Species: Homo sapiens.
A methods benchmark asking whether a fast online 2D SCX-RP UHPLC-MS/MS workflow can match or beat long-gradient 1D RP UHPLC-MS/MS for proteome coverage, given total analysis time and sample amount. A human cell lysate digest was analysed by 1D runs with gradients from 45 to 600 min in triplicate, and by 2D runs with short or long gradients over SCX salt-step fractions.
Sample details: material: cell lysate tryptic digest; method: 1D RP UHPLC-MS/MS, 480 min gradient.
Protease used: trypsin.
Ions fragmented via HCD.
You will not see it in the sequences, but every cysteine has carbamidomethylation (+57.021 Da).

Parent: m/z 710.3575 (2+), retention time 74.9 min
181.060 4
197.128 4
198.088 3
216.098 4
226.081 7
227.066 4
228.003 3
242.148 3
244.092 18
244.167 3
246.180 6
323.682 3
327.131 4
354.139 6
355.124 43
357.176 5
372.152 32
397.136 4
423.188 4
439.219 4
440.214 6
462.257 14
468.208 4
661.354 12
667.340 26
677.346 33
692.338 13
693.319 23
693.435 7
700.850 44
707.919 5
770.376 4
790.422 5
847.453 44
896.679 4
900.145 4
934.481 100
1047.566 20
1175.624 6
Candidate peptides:
- QDQISGLSQSEVK selected as M+1 (prob. 90%)
Chemical formula: C58H99N17O24 | Bonds covered: 8 of 12 | Protein: Protein SCAF11 (SCAF11, Q99590) | Position in protein: 526-538 | Neutral mass: 1418.700 Da (M+1 peak)
Interpreted peaks: 934.481 y9+ | 700.850 p-H2O++ | 847.453 y8+ | 355.124 b3-NH3+ | 677.346 y6+ | 372.152 b3+ | 1047.566 y10+ | 244.092 b2+ | 462.257 y4+ | 226.081 b2-H2O+ | 1175.624 y11+ | 246.180 y2+ | 354.139 b3-H2O+ | 357.176 internal DQI | 790.422 y7+ | 216.098 a2+ | 468.208 b4-NH3+ | 227.066 b2-NH3+ | 242.148 internal QI